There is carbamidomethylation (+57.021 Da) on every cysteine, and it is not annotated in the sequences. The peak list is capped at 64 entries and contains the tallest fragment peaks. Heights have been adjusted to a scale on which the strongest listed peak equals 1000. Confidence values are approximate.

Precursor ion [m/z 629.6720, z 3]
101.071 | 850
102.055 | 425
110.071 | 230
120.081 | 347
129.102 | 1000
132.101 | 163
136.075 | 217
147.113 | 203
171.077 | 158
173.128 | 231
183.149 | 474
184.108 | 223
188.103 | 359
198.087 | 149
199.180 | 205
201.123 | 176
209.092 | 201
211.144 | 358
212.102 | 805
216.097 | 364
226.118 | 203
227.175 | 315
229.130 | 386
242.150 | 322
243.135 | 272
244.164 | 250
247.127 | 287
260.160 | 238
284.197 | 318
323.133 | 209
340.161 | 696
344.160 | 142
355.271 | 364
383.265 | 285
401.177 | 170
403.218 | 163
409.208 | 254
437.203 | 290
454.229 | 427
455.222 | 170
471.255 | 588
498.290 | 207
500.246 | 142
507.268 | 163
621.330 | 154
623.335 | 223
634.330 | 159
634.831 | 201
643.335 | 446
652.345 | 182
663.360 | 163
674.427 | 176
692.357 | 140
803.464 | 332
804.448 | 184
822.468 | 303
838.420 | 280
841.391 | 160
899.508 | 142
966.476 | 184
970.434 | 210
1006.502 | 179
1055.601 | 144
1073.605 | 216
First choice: NTQGVAGLGHAPISLPNQL
Confidence in the match: confident, 99%
Modified residues: none | Formula: C82H135N25O26 | Precursor mass error: -3.6 ppm | Share of listed intensity explained: 33% | Backbone bonds with an ion: 9 of 18 | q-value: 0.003 | Measured neutral mass: 1885.994 Da
Interpreted peaks:
101.071 | 850 <Q immonium>
102.055 | 425 <n/a>
110.071 | 230 <H immonium>
120.081 | 347 <n/a>
129.102 | 1000 <n/a>
132.101 | 163 <y1>
136.075 | 217 <n/a>
147.113 | 203 <n/a>
171.077 | 158 <n/a>
173.128 | 231 <n/a>
183.149 | 474 <n/a>
184.108 | 223 <n/a>
188.103 | 359 <a2>
198.087 | 149 <b2-H2O>
199.180 | 205 <n/a>
201.123 | 176 <n/a>
209.092 | 201 <n/a>
211.144 | 358 <n/a>
212.102 | 805 <n/a>
216.097 | 364 <b2>
226.118 | 203 <n/a>
227.175 | 315 <n/a>
229.130 | 386 <n/a>
242.150 | 322 <y2-H2O>
243.135 | 272 <y2-NH3>
244.164 | 250 <n/a>
247.127 | 287 <n/a>
260.160 | 238 <y2>
284.197 | 318 <n/a>
323.133 | 209 <n/a>
340.161 | 696 <internal-PNQ>
344.160 | 142 <b3>
355.271 | 364 <n/a>
383.265 | 285 <n/a>
401.177 | 170 <b4>
403.218 | 163 <n/a>
409.208 | 254 <n/a>
437.203 | 290 <n/a>
454.229 | 427 <y4-NH3>
455.222 | 170 <n/a>
471.255 | 588 <y4>
498.290 | 207 <n/a>
500.246 | 142 <b5>
507.268 | 163 <n/a>
621.330 | 154 <n/a>
623.335 | 223 <n/a>
634.330 | 159 <n/a>
634.831 | 201 <n/a>
643.335 | 446 <b14-H2O 2+>
652.345 | 182 <b14 2+>
663.360 | 163 <n/a>
674.427 | 176 <n/a>
692.357 | 140 <n/a>
803.464 | 332 <n/a>
804.448 | 184 <n/a>
822.468 | 303 <n/a>
838.420 | 280 <n/a>
841.391 | 160 <n/a>
899.508 | 142 <n/a>
966.476 | 184 <n/a>
970.434 | 210 <n/a>
1006.502 | 179 <b11>
1055.601 | 144 <n/a>
1073.605 | 216 <n/a>

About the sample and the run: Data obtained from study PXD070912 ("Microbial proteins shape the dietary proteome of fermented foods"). Cleavage enzyme: trypsin. Instrument = Orbitrap Exploris 480; fragmentation = HCD.